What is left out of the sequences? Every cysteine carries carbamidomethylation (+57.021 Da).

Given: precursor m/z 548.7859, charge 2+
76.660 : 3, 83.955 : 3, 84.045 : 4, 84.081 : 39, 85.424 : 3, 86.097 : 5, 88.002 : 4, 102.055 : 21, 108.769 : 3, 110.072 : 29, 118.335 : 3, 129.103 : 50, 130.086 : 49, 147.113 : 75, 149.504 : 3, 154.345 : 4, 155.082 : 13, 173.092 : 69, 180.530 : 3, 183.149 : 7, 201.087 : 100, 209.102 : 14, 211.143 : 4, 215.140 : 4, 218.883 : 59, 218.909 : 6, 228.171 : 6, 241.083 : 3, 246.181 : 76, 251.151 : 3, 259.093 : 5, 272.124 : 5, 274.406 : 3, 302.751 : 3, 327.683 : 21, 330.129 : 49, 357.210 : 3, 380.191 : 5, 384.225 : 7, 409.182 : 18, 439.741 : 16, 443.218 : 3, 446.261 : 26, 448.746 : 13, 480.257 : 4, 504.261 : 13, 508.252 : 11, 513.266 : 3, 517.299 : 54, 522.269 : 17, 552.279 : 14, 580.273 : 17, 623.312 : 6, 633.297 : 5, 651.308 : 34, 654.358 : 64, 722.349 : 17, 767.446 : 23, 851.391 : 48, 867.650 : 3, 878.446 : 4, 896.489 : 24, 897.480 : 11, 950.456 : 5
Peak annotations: 147.113 y1 | 246.181 y2 | 446.261 y4 | 517.299 y5 | 654.358 y6 | 327.683 y6^2 | 767.446 y7 | 384.225 y7^2 | 896.489 y8 | 448.746 y8^2 | 513.266 y9^2 | 201.087 b2 | 330.129 b3 | 443.218 b4 | 580.273 b5 | 651.308 b6 | 722.349 b7 | 851.391 b8 | 950.456 b9 | 129.103 y1-H2O | 130.086 y1-NH3 | 228.171 y2-H2O | 357.210 y3-H2O | 439.741 y8-H2O^2 | 504.261 y9-H2O^2 | 633.297 b6-H2O | 173.092 a2 | 552.279 a5 | 623.312 a6 | 209.102 int. HA | 241.083 int. EE-H2O | 251.151 int. LH | 259.093 int. EE | 272.124 int. AAE | 380.191 int. ELH | 409.182 int. HAAE | 84.045 imm E-H2O | 84.081 imm K-NH3 | 86.097 imm L/I | 102.055 imm E | 110.072 imm H
Proposed sequence: AEELHAAEVK
How sure: secure
Not ruled out: none close
Cleavages seen: 9 of 9
Measured neutral mass: 1095.557 Da

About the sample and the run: Organism of origin: Drosophila melanogaster. Conditions of this sample: material: flight muscle. The peptides come from proteins digested with trypsin. For these measurements the instrument was Q Exactive HF and fragmentation was done by HCD.